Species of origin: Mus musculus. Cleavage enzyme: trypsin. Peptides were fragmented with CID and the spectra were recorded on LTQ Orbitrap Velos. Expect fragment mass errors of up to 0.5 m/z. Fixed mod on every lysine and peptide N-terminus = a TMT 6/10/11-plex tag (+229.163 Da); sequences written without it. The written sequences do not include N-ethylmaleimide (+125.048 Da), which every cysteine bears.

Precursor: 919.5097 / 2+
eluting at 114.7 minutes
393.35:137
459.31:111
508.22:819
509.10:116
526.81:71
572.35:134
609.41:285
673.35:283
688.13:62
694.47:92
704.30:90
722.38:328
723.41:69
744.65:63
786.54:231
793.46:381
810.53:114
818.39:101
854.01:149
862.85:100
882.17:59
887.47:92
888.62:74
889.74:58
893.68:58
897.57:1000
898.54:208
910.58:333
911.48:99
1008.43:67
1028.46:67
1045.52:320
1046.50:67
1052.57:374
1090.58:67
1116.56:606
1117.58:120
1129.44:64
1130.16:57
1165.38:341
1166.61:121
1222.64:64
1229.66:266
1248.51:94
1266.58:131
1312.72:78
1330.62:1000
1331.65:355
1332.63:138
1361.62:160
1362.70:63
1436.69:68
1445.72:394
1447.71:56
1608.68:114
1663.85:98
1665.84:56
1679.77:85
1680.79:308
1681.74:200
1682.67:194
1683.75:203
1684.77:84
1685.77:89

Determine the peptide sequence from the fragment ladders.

The precursor appears at m/z 919.5097 with charge 2+; its neutral mass is 1837.005 Da.

y series, read from the C-terminus, beginning at water plus a proton (19.018):
y? 459.31: +440.29 = residues not identified by this step
y? 572.35: +113.04 = L/I
y? 673.35: +101.00 = T
y? 786.54: +113.19 = L/I
y? 1045.52: +258.98 = a gap that may be M + Q (this step gives no order)
y? 1116.56: +71.04 = A
y? 1229.66: +113.10 = L/I
y? 1330.62: +100.96 = T
y? 1445.72: +115.10 = D
How far from the last y ion to MH+? 392.29 = Y with the terminal +229.16

b-ion ladder, read starting at the N-terminus, from a single proton (1.007):
b2 508.22: +507.21 = a gap that may be D + Y, or F + M, or M + M(+15.99), after taking off the terminal +229.16 (this step gives no order)
b3 609.41: +101.19 = T
b4 722.38: +112.97 = L/I
b5 793.46: +71.08 = A
b7 1052.57: +259.11 = a gap that may be M + Q (this step gives no order)
b9 1266.58: +214.01 = a gap that may be D + V, or L/I + T (this step gives no order)
b11 1436.69: +170.11 = a gap that may be A + V, or G + L/I (this step gives no order)
b13 1663.85: +227.16 = a gap that may be A + R, or L/I + N, or Q + V (this step gives no order)
Gap between the last b ion and the whole peptide (MH+, less water): 156.15 = R

b 1436.69 plus y 459.31 differs from the neutral mass plus two protons by 56.98 = G

These singly charged ions give only part of the sequence: YDTLA(259.11 Da)LTLG(227.16 Da)R. Any L could be I.

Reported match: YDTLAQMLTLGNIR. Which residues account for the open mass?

Gap 259.11 -> QM (259.099)
Gap 227.16 -> NI (227.127)
Peptide mass: 1836.997 Da (calculated).

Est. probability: 0.99
Assigned peaks: y4 (459.31), b2 (508.22), b2 iso1 (509.10), y5 (572.35), b3 (609.41), y6 (673.35), b4-18 (704.30), b4 (722.38), y7 (786.54), b5 (793.46), precursor-18^2 (910.58), y9-17 (1028.46), y9 (1045.52), y9 iso1 (1046.50), b7 (1052.57), y10 (1116.56), y10 iso1 (1117.58), y11 (1229.66), b9 (1266.58), y12-18 (1312.72), y12 (1330.62), y12 iso1 (1331.65), b10-18 (1361.62), b11 (1436.69), y13 (1445.72), b13 (1663.85)